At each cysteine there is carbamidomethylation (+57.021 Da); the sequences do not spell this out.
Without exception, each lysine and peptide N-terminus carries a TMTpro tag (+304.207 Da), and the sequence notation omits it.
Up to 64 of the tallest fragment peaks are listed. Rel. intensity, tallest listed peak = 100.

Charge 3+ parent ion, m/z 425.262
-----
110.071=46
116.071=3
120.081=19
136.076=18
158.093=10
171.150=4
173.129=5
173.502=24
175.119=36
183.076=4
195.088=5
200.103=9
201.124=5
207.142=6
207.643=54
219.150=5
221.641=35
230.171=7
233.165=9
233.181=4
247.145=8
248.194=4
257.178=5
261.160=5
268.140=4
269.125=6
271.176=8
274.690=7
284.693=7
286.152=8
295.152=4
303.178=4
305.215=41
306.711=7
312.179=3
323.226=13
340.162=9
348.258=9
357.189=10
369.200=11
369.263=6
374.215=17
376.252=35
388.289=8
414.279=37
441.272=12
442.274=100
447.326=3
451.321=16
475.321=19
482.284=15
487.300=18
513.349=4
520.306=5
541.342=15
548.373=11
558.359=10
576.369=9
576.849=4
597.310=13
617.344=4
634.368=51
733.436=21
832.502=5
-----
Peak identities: 175.119 y1 +R, 303.178 y2 +Q, 374.215 y3 +A, 487.300 y4 +I, 634.368 y5 +F, 733.436 y6 +V, 832.502 y7 +V, 442.274 b1 +H, 221.641 b1++, 541.342 b2 +V, 271.176 b2++, 158.093 y1-NH3, 286.152 y2-NH3, 357.189 y3-NH3, 617.344 y5-NH3, 414.279 a1, 513.349 a2, 200.103 AQ internal, 219.150 VF-CO internal, 233.165 FI-CO internal, 247.145 VF internal, 261.160 FI internal, 110.071 imm(H), 120.081 imm(F), 305.215 whole tag
Proposed peptide: HVVFIAQR
Confidence: 0.99
Formula: C53[13C]7H97N15[15N]2O13; Cleavages seen: 7 of 7; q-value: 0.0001; Order not shown by the fragments: none
Probable second peptide in the scan: AVTVDLGHR [z=3] - 312.179 y2, 369.200 y3, 475.321 b2, 482.284 y4, 576.369 b3, 597.310 y5

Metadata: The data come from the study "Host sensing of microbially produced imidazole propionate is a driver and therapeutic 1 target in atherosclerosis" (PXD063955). Origin (species): Mus musculus. The proteins had been digested by trypsin. Instrument: Orbitrap Fusion (fragmentation by HCD).